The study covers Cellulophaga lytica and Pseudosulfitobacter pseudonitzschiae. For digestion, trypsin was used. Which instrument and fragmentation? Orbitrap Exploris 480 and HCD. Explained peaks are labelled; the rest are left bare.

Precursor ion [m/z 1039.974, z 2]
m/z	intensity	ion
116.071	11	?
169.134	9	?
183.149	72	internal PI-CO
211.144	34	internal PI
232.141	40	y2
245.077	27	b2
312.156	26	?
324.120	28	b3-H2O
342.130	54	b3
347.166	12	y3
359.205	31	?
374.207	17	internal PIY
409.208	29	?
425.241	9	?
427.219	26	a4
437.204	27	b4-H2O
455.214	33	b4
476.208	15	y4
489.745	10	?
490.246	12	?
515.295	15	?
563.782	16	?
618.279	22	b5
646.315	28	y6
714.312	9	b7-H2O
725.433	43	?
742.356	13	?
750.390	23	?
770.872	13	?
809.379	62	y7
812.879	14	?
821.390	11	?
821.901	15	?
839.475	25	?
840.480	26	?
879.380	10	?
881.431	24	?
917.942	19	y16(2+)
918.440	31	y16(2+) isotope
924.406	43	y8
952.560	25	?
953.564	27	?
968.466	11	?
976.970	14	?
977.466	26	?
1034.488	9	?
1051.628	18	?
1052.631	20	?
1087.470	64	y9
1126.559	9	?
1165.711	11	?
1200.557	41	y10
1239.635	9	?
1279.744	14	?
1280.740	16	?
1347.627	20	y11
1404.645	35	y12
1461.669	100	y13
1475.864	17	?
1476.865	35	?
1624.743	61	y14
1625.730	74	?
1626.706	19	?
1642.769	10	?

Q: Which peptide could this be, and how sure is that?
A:
* EDPIYGGFLYDYGLEDGR 99%

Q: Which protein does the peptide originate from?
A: TonB-dependent receptor plug (Celly_0667, F0RBA0, Cellulophaga lytica), residues 455 to 472.